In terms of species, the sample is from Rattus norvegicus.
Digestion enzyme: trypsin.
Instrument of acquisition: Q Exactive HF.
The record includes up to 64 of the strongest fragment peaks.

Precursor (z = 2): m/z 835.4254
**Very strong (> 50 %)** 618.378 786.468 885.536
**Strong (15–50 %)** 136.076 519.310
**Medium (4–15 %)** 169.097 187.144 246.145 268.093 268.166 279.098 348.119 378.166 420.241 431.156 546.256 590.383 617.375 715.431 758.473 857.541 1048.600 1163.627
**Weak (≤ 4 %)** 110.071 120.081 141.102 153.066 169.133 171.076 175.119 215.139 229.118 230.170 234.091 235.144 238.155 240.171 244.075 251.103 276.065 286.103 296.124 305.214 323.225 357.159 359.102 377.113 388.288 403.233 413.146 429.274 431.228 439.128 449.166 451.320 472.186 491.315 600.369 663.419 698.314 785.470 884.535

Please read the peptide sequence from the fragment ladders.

With a charge of 2+, the precursor at m/z 835.4254 amounts to 1668.836 Da as a neutral molecule.

Start at 1.007 (a proton) and follow the b series from the N-terminus:
b1 420.241: +419.234 = D with the terminal +304.21
b2 519.310: +99.069 = V
b3 618.378: +99.068 = V
b4 715.431: +97.053 = P
b5 786.468: +71.037 = A
b6 885.536: +99.068 = V
b7 1048.600: +163.064 = Y
b8 1163.627: +115.027 = D
The last b ion falls 488.21 short of MH+ minus water, which corresponds to a gap that this step does not resolve

These steps get as far as (tmtpro)-DVVPAVYD[488.21], leaving the gaps open.

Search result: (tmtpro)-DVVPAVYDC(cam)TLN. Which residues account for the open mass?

The gap of 488.21 is C(cam)TLN, calculated 488.205.
Peptide mass: 1668.835 Da (calculated).

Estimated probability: 99%
Peak assignments: {"b3": 618.378, "b5": 786.468, "b6": 885.536, "b2": 519.310, "Imm-Y": 136.076, "b1": 420.241, "b4": 715.431, "int(PAVYD)": 546.256, "int(PA)": 169.097, "int(VPA)": 268.166, "int(YD)": 279.098, "a3": 590.383, "b8": 1163.627, "a6": 857.541, "int(TL-CO)": 187.144, "b7": 1048.600, "y2": 246.145, "a5": 758.473, "int(VYD)": 378.166, "int(TL)": 215.139, "int(DC(cam)T-H2O)": 359.102, "a2": 491.315, "tag ion": 305.214, "int(PA-CO)": 141.102, "int(DC(cam))": 276.065, "int(YD-CO)": 251.103, "y2-NH3": 229.118, "int(DC(cam)T)": 377.113, "int(YDC(cam))": 439.128, "int(PAVY)": 431.228, "b3-H2O": 600.369}